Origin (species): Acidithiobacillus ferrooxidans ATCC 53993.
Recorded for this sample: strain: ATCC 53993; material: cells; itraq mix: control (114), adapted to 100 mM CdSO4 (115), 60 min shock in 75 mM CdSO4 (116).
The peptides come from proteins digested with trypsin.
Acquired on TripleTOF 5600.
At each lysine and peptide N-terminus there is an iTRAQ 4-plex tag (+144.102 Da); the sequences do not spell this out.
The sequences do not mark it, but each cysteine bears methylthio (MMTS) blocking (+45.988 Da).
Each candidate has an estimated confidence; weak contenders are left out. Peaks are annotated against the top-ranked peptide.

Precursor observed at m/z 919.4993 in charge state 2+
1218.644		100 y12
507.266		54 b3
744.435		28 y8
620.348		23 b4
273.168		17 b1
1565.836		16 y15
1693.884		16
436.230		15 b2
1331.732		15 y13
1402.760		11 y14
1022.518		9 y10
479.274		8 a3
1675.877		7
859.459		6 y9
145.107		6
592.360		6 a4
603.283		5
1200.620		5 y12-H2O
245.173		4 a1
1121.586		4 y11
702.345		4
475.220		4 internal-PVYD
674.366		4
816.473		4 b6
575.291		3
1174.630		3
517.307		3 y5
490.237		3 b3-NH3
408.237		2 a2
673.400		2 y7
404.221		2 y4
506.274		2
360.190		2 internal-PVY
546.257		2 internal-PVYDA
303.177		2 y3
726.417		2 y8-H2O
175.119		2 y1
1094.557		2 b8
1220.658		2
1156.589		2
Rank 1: QYALPVYDAGVLTAGR
Conf.: 99%
Modifications: only the fixed ones; Elemental formula: C81[13C]3H132N21[15N]O24; Error: -0.8 ppm; Explained intensity: 87%; Organism: Acidithiobacillus ferrooxidans; Measured neutral mass: 1836.984 Da